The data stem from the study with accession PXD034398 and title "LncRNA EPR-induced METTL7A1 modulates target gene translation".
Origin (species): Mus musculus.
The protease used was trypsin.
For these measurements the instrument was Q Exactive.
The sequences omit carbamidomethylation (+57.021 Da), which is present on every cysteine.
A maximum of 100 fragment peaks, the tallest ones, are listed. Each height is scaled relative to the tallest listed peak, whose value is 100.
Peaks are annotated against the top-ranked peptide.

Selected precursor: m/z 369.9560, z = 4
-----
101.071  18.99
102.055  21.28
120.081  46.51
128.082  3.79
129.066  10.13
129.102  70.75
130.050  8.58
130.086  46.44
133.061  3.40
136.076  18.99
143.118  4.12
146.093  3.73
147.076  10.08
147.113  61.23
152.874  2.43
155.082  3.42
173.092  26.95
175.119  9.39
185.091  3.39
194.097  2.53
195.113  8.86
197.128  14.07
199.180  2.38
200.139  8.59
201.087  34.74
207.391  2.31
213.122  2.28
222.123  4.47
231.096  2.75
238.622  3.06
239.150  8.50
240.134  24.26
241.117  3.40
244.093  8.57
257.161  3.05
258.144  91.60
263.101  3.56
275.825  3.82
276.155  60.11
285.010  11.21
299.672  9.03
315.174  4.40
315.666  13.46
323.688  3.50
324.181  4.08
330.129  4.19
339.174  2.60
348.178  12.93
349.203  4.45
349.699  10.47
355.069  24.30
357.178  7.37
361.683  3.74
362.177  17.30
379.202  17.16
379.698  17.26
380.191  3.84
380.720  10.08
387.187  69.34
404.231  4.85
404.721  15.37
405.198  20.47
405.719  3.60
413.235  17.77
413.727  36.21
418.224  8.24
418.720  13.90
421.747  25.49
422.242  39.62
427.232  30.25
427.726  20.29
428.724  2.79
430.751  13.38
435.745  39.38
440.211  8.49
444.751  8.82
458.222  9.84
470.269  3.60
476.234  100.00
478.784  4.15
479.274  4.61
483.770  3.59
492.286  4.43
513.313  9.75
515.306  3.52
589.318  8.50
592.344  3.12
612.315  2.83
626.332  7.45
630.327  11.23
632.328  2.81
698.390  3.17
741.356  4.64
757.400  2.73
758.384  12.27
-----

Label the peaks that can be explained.
101.071	a1
102.055	E immonium
120.081	b2-H2O++
129.102	y1-H2O
130.086	y1-NH3
147.113	y1
173.092	internal AE-CO
194.097	y3-H2O++
201.087	internal AE
238.622	y4++
239.150	b2-H2O
240.134	b2-NH3
244.093	internal DQ
257.161	b2
258.144	y2-H2O
263.101	internal FD
276.155	y2
315.174	b5-H2O++
315.666	b5-NH3++
324.181	b5++
330.129	internal AEE
357.178	internal DQL
379.202	b6-H2O++
379.698	b6-NH3++
387.187	y3-H2O
405.198	y3
435.745	b7-H2O++
444.751	b7++
458.222	y4-H2O
476.234	y4
492.286	b8-H2O++
589.318	y5
630.327	b5-NH3
757.400	b6-H2O
758.384	b6-NH3

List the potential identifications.
QKKFDQLLAEEK (prob. 99%)